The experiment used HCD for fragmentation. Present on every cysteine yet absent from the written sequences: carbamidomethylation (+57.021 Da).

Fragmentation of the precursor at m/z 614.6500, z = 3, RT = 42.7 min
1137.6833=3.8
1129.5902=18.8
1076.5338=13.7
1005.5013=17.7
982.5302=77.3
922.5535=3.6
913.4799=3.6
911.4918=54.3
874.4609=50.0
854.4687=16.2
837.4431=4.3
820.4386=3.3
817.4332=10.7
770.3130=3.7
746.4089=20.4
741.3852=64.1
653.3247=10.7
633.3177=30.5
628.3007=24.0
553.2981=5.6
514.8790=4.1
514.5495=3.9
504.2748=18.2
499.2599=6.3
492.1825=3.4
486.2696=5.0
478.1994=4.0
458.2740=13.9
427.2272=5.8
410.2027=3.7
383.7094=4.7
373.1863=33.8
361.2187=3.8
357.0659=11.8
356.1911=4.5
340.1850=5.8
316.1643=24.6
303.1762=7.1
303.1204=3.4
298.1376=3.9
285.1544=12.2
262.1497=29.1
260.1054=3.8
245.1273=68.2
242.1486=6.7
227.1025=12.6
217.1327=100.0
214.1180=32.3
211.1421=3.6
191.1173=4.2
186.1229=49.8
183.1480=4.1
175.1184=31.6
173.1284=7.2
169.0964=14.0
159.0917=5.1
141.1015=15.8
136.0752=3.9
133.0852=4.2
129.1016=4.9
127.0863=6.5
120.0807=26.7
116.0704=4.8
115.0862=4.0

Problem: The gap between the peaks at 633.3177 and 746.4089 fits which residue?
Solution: Observed 113.0912, residue mass 113.0841, matched to leucine or isoleucine (L/I).

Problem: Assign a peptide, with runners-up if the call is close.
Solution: NVAAAPELAMGALELESR
Match confidence: confident

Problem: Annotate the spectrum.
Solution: 141.1015 (int. AP-CO) | 169.0964 (int. AP) | 175.1184 (y1+) | 186.1229 (a2+) | 214.1180 (b2+) | 227.1025 (int. PE) | 242.1486 (int. VAA) | 260.1054 (int. AMG) | 262.1497 (y2+) | 285.1544 (b3+) | 298.1376 (int. APE) | 340.1850 (int. PEL) | 356.1911 (b4+) | 373.1863 (y3-H2O+) | 410.2027 (b5-NH3+) | 427.2272 (b5+) | 486.2696 (y4-H2O+) | 504.2748 (y4+) | 633.3177 (y5+) | 653.3247 (b7+) | 746.4089 (y6+) | 817.4332 (y7+) | 837.4431 (b9+) | 874.4609 (y8+) | 1005.5013 (y9+) | 1076.5338 (y10+)

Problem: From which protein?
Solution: Sulfhydryl oxidase 1 (QSOX1, O00391), residues 557 to 574.

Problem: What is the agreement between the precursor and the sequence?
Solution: theoretical_mz=614.6524; error=-3.9 ppm.